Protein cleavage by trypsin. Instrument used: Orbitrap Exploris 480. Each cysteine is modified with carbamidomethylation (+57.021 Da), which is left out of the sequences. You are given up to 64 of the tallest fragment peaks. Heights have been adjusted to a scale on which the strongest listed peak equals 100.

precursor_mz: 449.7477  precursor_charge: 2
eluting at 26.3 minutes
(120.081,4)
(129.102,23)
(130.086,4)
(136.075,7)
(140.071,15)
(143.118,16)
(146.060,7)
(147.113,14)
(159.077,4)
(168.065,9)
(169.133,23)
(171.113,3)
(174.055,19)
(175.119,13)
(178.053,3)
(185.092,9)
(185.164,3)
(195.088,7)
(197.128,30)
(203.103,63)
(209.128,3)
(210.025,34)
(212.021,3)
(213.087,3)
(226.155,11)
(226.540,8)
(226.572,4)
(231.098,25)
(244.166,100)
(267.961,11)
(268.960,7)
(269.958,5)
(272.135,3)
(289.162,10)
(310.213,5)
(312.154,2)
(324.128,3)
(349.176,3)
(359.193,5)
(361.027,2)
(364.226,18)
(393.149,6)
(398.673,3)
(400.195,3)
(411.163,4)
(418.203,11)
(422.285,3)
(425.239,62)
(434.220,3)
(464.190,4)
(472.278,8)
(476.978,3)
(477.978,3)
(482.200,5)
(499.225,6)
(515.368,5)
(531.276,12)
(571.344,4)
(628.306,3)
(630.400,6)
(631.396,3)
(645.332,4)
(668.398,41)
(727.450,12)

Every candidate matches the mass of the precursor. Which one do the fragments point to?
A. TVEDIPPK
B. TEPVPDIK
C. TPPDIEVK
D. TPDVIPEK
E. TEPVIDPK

E fits best. b and y ions with a match: 2 for A, 5 for B, 1 for C, 1 for D and 7 for E.

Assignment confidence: 99%
Fragment ions: y1-H2O at 129.102 | y1-NH3 at 130.086 | y1 at 147.113 | a2 at 203.103 | b2-H2O at 213.087 | y2-H2O at 226.155 | b2 at 231.098 | y2 at 244.166 | int. PVI at 310.213 | y3 at 359.193 | int. PVID at 425.239 | y4 at 472.278 | y5 at 571.344 | y6 at 668.398